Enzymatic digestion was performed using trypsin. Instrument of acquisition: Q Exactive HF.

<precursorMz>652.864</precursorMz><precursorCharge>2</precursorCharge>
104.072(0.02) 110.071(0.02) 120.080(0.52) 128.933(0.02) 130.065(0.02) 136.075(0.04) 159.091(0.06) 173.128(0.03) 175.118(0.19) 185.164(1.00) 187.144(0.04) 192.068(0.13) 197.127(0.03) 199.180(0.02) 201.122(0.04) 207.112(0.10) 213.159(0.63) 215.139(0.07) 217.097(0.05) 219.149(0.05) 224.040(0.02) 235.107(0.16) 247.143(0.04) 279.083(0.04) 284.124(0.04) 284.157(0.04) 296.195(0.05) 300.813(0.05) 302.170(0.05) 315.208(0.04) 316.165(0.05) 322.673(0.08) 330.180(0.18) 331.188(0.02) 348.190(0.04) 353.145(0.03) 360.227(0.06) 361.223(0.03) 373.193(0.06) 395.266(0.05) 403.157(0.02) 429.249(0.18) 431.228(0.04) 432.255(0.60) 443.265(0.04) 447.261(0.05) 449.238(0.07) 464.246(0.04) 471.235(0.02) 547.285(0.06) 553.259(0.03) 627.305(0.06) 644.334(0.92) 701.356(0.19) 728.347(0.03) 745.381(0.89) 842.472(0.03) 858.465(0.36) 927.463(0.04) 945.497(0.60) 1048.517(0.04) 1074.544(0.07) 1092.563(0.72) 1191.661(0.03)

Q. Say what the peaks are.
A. 120.080: immonium F, 173.128: int. SI-CO, 175.118: y1, 185.164: a2, 187.144: int. IT-CO, 197.127: int. IT-H2O, 201.122: int. SI, 207.112: int. FS-CO, 213.159: b2, 215.139: int. IT, 217.097: int. FS-H2O, 219.149: int. VF-CO, 235.107: int. FS, 247.143: int. VF, 284.124: int. PDA, 284.157: int. SIT-H2O, 302.170: int. SIT, 322.673: y6^2, 330.180: int. FSI-H2O, 348.190: int. FSI, 360.227: b3, 373.193: y7^2, 429.249: b4-H2O, 432.255: y4, 447.261: b4, 449.238: int. FSIT, 464.246: y9-H2O^2, 547.285: y5, 627.305: y6-NH3, 644.334: y6, 745.381: y7, 858.465: y8, 945.497: y9, 1092.563: y10

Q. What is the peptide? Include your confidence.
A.
1) LVFSITPDASVR (confidence 99%)

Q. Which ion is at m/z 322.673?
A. The peak at m/z 322.673 is y6^2: the last 6 residues (PDASVR), charge 2+.